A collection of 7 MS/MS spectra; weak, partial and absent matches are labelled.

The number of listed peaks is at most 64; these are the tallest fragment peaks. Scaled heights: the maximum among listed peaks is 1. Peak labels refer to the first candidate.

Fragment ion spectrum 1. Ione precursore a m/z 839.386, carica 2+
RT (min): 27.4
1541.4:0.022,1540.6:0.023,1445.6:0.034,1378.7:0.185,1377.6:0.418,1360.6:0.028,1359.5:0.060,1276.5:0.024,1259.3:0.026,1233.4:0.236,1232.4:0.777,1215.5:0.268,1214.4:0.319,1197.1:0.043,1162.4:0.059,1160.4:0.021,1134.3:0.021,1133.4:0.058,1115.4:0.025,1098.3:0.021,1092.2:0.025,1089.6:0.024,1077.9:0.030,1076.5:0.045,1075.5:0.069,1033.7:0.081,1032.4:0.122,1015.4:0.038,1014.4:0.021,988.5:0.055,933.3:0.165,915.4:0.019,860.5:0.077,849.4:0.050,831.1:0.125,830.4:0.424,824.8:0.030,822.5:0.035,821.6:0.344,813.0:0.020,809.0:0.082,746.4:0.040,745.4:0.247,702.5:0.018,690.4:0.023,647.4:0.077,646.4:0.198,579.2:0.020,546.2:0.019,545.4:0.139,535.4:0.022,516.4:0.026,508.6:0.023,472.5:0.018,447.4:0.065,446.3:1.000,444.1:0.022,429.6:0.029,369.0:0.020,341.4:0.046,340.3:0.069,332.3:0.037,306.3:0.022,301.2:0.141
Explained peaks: y3 at 446.3 | y4 at 545.4 | y5 at 646.4 | y6 at 745.4 | y7 at 860.5 | y8 at 988.5 | y9 at 1075.5 | y10 at 1162.4 | y11 at 1276.5 | y12 at 1377.6 | y13 at 1540.6 | b2 at 301.2 | b6 at 690.4 | b8 at 933.3 | b9 at 1032.4 | b10 at 1133.4 | b11 at 1232.4 | y12-18 at 1359.5 | b8-18 at 915.4 | b9-18 at 1014.4 | b9-17 at 1015.4 | b10-18 at 1115.4 | b11-18 at 1214.4 | parent-18^2 at 830.4 | y3+i at 447.4 | y4+i at 546.2 | y5+i at 647.4 | y6+i at 746.4 | y9+i at 1076.5 | b10+i at 1134.3 | b11+i at 1233.4 | y12+i at 1378.7
Best candidate: HYTNSSQDVTVPC[Carbamidomethyl]R[Methyl]
Confidence: 90%
Bonds covered: 11 of 13 | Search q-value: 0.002 | Precursor neutral mass: 1676.757 Da

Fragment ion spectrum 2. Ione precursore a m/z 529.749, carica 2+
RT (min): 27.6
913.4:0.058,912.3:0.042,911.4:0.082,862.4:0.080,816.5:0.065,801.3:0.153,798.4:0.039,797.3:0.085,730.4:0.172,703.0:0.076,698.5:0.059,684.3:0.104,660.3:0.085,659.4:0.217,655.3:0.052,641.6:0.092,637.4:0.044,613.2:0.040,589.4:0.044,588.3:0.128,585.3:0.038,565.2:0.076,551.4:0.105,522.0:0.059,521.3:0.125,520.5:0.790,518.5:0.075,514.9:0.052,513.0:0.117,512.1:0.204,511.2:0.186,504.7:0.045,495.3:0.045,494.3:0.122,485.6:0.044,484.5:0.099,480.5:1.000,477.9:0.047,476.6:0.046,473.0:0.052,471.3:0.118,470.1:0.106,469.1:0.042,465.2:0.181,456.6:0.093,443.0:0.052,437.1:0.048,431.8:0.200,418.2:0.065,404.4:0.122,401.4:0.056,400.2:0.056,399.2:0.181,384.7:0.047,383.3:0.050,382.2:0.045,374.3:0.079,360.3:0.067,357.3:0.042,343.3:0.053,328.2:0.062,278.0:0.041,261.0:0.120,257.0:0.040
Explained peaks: y3 at 418.2 | y4 at 565.2 | y6 at 862.4 | y6^2 at 431.8 | y7^2 at 480.5 | b3 at 357.3 | b4 at 494.3 | parent-18^2 at 520.5 | b4+i at 495.3
Best candidate: VPC[Carbamidomethyl]HFPC[Propionamide]K
Confidence: 70%
Precursor neutral mass: 1057.483 Da

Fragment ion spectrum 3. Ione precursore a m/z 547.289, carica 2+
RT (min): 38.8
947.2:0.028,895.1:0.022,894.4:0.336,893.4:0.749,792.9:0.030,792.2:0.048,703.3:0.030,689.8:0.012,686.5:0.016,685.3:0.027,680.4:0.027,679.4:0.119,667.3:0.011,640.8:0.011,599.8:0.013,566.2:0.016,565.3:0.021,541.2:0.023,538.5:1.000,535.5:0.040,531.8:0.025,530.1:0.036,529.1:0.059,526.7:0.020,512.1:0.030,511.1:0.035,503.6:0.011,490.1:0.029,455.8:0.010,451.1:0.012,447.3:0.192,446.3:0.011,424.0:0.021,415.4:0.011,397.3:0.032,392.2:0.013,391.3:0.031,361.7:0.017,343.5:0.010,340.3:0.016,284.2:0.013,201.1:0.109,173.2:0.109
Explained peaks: y3 at 391.3 | y4 at 565.3 | y5 at 679.4 | y6 at 792.2 | y7 at 893.4 | y7^2 at 447.3 | b2 at 201.1 | b6 at 703.3 | b4-18 at 397.3 | b6-18 at 685.3 | a2 at 173.2 | parent-18^2 at 538.5 | y5+i at 680.4 | y7+i at 894.4
Best candidate: TVTINC[Propionamide]PFK
Confidence: 90%
Bonds covered: 5 of 8 | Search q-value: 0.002 | Precursor neutral mass: 1092.563 Da

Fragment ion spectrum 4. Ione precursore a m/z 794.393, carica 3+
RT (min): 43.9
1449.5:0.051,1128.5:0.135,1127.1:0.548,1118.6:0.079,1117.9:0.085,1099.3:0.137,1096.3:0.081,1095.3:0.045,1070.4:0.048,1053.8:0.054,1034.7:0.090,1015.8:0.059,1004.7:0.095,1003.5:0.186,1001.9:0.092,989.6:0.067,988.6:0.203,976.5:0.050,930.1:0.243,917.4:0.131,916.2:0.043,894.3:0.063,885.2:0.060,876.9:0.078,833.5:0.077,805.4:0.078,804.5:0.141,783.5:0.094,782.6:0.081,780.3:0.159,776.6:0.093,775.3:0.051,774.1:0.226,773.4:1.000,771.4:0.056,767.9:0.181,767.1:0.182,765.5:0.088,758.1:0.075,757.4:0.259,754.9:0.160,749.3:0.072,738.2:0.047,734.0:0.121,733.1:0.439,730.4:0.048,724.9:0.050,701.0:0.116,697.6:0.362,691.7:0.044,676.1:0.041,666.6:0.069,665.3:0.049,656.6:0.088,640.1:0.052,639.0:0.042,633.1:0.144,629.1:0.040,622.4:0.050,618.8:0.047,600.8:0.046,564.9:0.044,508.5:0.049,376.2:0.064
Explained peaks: y3 at 376.2 | y7 at 804.5 | y8 at 917.4 | y9 at 988.6 | y12^2 at 656.6 | y20^2 at 1127.1 | b9 at 1070.4 | b12^2 at 697.6 | b13^2 at 733.1 | b16^2 at 894.3 | b17^2 at 930.1 | b18^2 at 1003.5 | b19^2 at 1053.8 | y11-18^2 at 618.8 | b14-18^2 at 780.3 | b11^2 or b6-17 at 633.1 | b20^2 or y20-18^2 at 1117.9 | y7+i at 805.4 | y9+i at 989.6
Best candidate: KGETFSC[Propionamide]M[Oxidation]VGHEALPLAFTQK
Confidence: 55%
Precursor neutral mass: 2380.157 Da

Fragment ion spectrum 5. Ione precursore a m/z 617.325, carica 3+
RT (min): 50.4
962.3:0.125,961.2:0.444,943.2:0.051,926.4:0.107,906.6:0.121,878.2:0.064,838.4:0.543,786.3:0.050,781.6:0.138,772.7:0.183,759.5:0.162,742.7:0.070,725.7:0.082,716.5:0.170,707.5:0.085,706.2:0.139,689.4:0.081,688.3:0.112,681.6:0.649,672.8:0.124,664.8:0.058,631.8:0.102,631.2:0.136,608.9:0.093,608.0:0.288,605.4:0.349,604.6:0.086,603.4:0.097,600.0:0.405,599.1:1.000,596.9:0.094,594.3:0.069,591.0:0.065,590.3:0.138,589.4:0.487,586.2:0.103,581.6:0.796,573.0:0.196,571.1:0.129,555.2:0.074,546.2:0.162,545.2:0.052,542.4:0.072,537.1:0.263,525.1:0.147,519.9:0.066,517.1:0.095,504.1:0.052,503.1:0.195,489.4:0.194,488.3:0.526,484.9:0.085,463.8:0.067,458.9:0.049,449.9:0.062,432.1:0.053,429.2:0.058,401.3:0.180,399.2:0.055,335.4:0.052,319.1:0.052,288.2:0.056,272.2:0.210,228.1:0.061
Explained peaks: y2 at 288.2 | y3 at 401.3 | y4 at 488.3 | y5 at 589.4 | y6 at 688.3 | y7 at 759.5 | y8 at 906.6 | y11^2 at 605.4 | b2 at 272.2 | b11^2 at 581.6 | b12^2 at 631.8 | b13^2 at 681.6 | b14^2 at 725.7 | b16^2 at 838.4 | b9-18 at 926.4 | b9-18^2 at 463.8 | b11-18^2 at 573.0 | b13-18^2 at 672.8 | b14-18^2 at 716.5 | y4+i at 489.4 | y5+i at 590.3
Best candidate: QE[Methyl]PSQGTTTFAVTSILR
Confidence: 85%
Bonds covered: 10 of 16 | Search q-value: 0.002 | Precursor neutral mass: 1848.953 Da

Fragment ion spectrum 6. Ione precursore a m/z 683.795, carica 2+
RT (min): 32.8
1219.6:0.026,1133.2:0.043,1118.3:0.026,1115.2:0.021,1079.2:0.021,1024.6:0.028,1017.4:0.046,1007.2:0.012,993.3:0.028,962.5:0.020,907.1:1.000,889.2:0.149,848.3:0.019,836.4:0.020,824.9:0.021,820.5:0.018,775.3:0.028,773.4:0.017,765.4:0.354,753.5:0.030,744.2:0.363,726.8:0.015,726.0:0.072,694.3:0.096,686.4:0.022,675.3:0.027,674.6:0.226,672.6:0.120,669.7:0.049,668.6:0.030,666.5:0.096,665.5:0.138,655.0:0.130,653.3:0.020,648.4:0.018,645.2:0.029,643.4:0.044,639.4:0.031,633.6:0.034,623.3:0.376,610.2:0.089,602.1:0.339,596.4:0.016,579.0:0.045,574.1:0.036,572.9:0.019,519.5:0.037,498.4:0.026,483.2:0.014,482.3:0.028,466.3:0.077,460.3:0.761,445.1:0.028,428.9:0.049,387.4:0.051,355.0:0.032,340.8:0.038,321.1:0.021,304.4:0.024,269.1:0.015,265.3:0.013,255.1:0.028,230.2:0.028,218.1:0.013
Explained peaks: y4 at 460.3 | y5 at 623.3 | y6 at 694.3 | y7 at 765.4 | y9 at 1017.4 | y10 at 1118.3 | b5 at 602.1 | b7 at 744.2 | b8 at 907.1 | b6-18 at 655.0 | b8-18 at 889.2 | a5 at 574.1 | a6 at 645.2 | parent-18^2 at 674.6
Best candidate: TFTC[Trioxidation]TAAYPESK
Confidence: 90%
Bonds covered: 6 of 11 | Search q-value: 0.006 | Precursor neutral mass: 1365.575 Da

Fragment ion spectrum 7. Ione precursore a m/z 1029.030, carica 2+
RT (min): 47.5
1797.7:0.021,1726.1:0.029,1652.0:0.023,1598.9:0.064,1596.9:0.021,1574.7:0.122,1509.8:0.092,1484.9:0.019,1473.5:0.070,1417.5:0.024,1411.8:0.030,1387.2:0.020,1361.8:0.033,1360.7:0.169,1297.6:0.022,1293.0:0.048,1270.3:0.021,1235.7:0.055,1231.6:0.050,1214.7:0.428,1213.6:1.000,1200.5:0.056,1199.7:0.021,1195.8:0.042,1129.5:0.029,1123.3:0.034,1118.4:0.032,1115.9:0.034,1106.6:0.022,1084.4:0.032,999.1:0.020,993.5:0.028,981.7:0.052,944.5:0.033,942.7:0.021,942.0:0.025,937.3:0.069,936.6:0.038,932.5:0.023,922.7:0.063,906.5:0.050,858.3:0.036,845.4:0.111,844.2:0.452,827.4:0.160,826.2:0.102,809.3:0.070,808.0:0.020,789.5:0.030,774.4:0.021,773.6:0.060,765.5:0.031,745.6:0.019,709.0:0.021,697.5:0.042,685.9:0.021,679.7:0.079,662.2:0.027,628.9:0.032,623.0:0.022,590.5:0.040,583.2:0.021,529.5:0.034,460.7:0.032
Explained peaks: y8 at 932.5 | y11 at 1213.6 | y12 at 1360.7 | y14 at 1574.7 | y17^2 at 936.6 | y18^2 at 993.5 | b7 at 697.5 | b8 at 844.2 | b14 at 1484.9 | b8-18 at 826.2 | b8-17 or y7-18 at 827.4 | y11+i at 1214.7 | y12+i at 1361.8
Best candidate: ANPTVTLFPPSSE[Methyl]ELQANK
Confidence: 45%
Alternatives: ANPTVTLFPPSSEE[Methyl]LQANK (prob. 40%)
Too few site-determining ions to place the modification firmly.
Precursor neutral mass: 2056.045 Da

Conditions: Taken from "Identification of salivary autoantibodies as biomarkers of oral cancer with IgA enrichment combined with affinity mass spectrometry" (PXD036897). Species of origin: Homo sapiens. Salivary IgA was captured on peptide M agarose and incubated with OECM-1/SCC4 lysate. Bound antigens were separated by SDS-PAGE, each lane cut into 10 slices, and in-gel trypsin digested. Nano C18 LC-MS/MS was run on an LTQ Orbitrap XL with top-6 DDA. The peptides result from digestion with trypsin. The measurements used LTQ Orbitrap XL as the mass spectrometer and CID for fragmentation. MS2 resolution: low (0.5 m/z tolerance).